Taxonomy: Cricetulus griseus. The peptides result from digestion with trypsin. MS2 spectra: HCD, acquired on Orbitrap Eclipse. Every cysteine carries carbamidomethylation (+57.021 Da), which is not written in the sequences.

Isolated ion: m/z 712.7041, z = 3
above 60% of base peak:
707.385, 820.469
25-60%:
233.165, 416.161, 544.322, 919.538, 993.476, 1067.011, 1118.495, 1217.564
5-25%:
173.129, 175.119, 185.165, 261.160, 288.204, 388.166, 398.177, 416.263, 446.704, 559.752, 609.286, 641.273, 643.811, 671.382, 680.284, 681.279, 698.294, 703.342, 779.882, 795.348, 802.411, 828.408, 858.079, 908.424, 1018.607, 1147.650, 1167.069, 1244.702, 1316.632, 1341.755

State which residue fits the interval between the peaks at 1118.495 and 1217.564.
For a gap of 99.069, the match is valine (V), with residue mass 99.068.

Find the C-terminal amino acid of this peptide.
The residue is arginine (R).

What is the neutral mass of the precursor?
Using (m/z − 1.00728) × 3, the mass is 2135.090 Da.

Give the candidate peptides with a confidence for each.
* TGPCPQGPPPEVVIYQQLR (0.99)

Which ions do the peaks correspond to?
y1+ 175.12
y2+ 288.20
y3+ 416.26
y4+ 544.32
y5+ 707.39
y6+ 820.47
y7+ 919.54
y8+ 1018.61
y9+ 1147.65
y10+ 1244.70
y11+ 1341.76
y11++ 671.38
b4+ 416.16
b6+ 641.27
b7+ 698.29
b8+ 795.35
b11+ 1118.50
b12+ 1217.56
b13+ 1316.63
b7-H2O+ 680.28
a4+ 388.17

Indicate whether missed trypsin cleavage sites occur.
It has none.

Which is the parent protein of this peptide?
Prostaglandin reductase 1 (Ptgr1, A0A8C2LI73), residues 248 to 266.

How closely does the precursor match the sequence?
theoretical_mz=712.7017; error=+3.3 ppm.